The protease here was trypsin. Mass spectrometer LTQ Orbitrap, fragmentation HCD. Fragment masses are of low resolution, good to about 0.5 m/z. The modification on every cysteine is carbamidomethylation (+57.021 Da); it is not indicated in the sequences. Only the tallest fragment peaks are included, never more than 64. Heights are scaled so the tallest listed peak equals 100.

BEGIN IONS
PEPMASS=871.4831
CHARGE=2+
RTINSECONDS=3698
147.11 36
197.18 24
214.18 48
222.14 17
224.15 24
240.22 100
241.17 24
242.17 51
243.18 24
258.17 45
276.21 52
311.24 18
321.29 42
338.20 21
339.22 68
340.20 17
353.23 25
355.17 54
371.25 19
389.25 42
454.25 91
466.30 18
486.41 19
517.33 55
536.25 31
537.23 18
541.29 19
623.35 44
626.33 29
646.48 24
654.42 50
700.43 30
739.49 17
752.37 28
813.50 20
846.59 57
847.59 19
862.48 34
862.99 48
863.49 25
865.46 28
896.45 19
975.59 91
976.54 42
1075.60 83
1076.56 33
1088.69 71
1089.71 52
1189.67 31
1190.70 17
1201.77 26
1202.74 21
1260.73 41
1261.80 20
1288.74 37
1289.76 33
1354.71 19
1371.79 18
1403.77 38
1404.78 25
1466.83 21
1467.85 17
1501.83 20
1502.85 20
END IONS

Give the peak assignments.
147.11 → y1 +K
276.21 → y2 +E
389.25 → y3 +I
517.33 → y4 +K
646.48 → y5 +E
846.59 → y7 +SL
975.59 → y8 +E
1088.69 → y9 +L
1201.77 → y10 +L
1288.74 → y11 +S
1403.77 → y12 +D
1502.85 → y13 +V
240.22 → b2 +(pyro)-QK
339.22 → b3 +V
454.25 → b4 +D
541.29 → b5 +S
654.42 → b6 +L
896.45 → b8 +LE
1466.83 → b13
258.17 → y2-H2O
371.25 → y3-H2O
222.14 → b2-H2O
321.29 → b3-H2O
311.24 → a3
626.33 → a6
739.49 → a7
862.48 → precursor-H2O^2
847.59 → y7 M+1
976.54 → y8 M+1
1089.71 → y9 M+1
1202.74 → y10 M+1
1289.76 → y11 M+1
1404.78 → y12 M+1
1467.85 → b13 M+1

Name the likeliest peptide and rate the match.
- (pyro)-QKVDSLLESLEKIEK, probability 99%